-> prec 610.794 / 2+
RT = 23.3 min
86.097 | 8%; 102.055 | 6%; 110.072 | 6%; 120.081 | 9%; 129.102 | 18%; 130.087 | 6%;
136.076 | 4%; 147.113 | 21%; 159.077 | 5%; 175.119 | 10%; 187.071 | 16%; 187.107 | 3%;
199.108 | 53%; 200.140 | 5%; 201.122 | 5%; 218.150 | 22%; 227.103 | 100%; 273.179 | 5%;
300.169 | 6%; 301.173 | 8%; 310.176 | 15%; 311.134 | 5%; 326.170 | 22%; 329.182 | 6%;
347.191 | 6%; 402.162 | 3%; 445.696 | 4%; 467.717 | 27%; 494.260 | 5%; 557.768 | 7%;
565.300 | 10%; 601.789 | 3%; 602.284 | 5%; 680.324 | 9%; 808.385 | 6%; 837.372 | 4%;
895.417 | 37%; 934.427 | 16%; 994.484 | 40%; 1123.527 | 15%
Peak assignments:
m/z 147.113: y(1)+
m/z 218.150: y(2)+
m/z 347.191: y(3)+
m/z 494.260: y(4)+
m/z 565.300: y(5)+
m/z 680.324: y(6)+
m/z 808.385: y(7)+
m/z 895.417: y(8)+
m/z 994.484: y(9)+
m/z 1123.527: y(10)+
m/z 227.103: b(2)+
m/z 326.170: b(3)+
m/z 129.102: y(1)-H2O+
m/z 130.087: y(1)-NH3+
m/z 200.140: y(2)-H2O+
m/z 201.122: y(2)-NH3+
m/z 329.182: y(3)-H2O+
m/z 199.108: a(2)+
m/z 601.789: precursor-H2O++
m/z 602.284: precursor-NH3++
m/z 159.077: internal DA-CO
m/z 187.071: internal DA
m/z 187.107: internal VS
m/z 402.162: internal SQDA
m/z 102.055: imm. E
m/z 120.081: imm. F
Shortlist:
1) PEVSQDAFEAK (confidence 0.99)
Mods: none
Formula: C53H81N13O20
Explained intensity: 78%
Backbone bonds with an ion: 10 of 10
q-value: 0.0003
Protein match: Cytosolic purine 5'-nucleotidase (PSYICH_LOCUS2257, A0A9P0CLU3)
Position in protein: 2-12
Neutral mass: 1219.573 Da
Stretches of unproven order: none

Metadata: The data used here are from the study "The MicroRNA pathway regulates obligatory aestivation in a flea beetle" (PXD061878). Taxonomy: Psylliodes chrysocephalus. Cleavage enzyme: trypsin. Which instrument and fragmentation? Q Exactive and HCD.